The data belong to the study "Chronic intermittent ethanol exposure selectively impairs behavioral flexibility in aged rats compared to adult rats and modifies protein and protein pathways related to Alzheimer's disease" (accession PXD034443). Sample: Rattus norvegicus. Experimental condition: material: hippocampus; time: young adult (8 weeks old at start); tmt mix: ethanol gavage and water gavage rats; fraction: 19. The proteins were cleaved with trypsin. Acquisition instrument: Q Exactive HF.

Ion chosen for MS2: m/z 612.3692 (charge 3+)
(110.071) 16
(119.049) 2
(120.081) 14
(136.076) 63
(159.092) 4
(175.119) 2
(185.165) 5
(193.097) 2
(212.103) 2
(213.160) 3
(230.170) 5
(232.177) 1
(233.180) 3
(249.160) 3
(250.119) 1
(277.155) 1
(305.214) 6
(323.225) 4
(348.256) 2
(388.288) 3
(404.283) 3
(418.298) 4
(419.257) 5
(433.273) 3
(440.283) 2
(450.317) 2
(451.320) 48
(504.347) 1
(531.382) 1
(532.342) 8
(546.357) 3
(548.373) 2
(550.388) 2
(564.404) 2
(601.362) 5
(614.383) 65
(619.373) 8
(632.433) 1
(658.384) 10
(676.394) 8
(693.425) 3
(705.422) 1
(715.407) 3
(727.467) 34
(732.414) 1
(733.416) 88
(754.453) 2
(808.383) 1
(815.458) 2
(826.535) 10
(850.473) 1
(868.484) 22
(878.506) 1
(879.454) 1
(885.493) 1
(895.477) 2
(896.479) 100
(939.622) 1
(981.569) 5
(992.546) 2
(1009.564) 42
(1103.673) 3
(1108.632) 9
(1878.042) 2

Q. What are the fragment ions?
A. y_1 +K(tmtpro) = 451.320 | y_2 +Y = 614.383 | y_3 +L = 727.467 | y_4 +V = 826.535 | y_5 +L = 939.622 | b_1 +(tmtpro)-N = 419.257 | b_2 +L = 532.342 | b_3 +S = 619.373 | b_4 +G = 676.394 | b_5 +G = 733.416 | b_6 +Y = 896.479 | b_7 +L = 1009.564 | b_8 +V = 1108.632 | b_3-18 = 601.362 | b_4-18 = 658.384 | b_5-18 = 715.407 | b_6-17 = 879.454 | a_2 = 504.347 | a_5 = 705.422 | a_6 = 868.484 | a_7 = 981.569 | int LV-28 = 185.165 | int LV = 213.160 | int YL-28 = 249.160 | int YL = 277.155 | immonium Y = 136.076 | whole tag = 305.214

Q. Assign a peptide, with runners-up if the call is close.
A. (tmtpro)-NLSGGYLVLYK(tmtpro)
ID confidence: confident, 99%

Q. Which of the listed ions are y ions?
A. y1, y2, y3, y4 and y5.

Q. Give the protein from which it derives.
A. Dual E2 ubiquitin-conjugating enzyme/E3 ubiquitin-protein ligase BIRC6 (Birc6, A0A0G2JZ53), residues 879 to 889.